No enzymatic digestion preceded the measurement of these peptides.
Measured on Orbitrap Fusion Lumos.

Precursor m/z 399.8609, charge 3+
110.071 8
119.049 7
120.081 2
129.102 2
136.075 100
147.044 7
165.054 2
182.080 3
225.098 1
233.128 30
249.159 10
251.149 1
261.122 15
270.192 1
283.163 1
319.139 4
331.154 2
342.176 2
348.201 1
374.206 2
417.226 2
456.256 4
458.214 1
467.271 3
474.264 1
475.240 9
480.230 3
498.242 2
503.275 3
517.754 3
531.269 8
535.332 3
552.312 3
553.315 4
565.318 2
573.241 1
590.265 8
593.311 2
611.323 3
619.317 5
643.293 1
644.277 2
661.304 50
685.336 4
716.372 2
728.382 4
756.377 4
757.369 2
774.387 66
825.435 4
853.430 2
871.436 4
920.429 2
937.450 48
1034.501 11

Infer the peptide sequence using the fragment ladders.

Precursor (3+) at m/z 399.8609: neutral mass 1196.561 Da.

For the y series, read from the C-terminus and start from water plus a proton (19.018):
y1 182.080: +163.062 = Y
y2 319.139: +137.059 = H
y3 475.240: +156.101 = R
y4 590.265: +115.025 = D
y5 661.304: +71.039 = A
y6 774.387: +113.083 = L/I
y7 937.450: +163.063 = Y
y8 1034.501: +97.051 = P
Beyond the last y ion, up to the whole peptide (MH+): 163.07 = Y

YPYLADRHY, calculated mass 1196.561 Da, is the peptide that was matched. Note that the steps do not separate L from I.

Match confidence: 99%
Peak assignments:
mz,ion
110.071,H immonium
136.075,Y immonium
182.080,y1
233.128,a2
261.122,b2
319.139,y2
331.154,y5(2+)
374.206,internal-PYL
456.256,internal-LADR
458.214,y3-17
475.240,y3
480.230,internal-ADRH
517.754,y8(2+)
573.241,y4-17
590.265,y4
643.293,y5-18
644.277,y5-17
661.304,y5
716.372,internal-PYLADR
756.377,y6-18
774.387,y6
920.429,y7-17
937.450,y7
1034.501,y8